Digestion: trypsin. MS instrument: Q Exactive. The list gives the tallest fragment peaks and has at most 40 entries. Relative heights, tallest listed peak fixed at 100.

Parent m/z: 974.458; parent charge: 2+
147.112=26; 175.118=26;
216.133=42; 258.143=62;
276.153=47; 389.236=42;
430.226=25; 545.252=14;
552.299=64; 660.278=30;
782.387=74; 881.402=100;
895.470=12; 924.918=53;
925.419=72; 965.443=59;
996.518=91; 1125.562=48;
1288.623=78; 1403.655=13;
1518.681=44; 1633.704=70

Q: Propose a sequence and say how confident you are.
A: VSKDDDYETLTEYIEK, firm

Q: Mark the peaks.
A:
- y1, 147.112
- y2, 276.153
- y3, 389.236
- y4, 552.299
- y6, 782.387
- y7, 895.470
- y8, 996.518
- y9, 1125.562
- y10, 1288.623
- y11, 1403.655
- y12, 1518.681
- y13, 1633.704
- y14^2, 881.402
- y15^2, 924.918
- b4, 430.226
- b5, 545.252
- b6, 660.278
- y2-H2O, 258.143
- p-H2O^2, 965.443
- internal-SK, 216.133
- y15^2 13C, 925.419

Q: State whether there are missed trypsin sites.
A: Missed cleavages: 1; C-terminal to K3.

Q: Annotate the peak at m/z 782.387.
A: m/z 782.387 is y6: the last 6 residues (TEYIEK), charge 1+.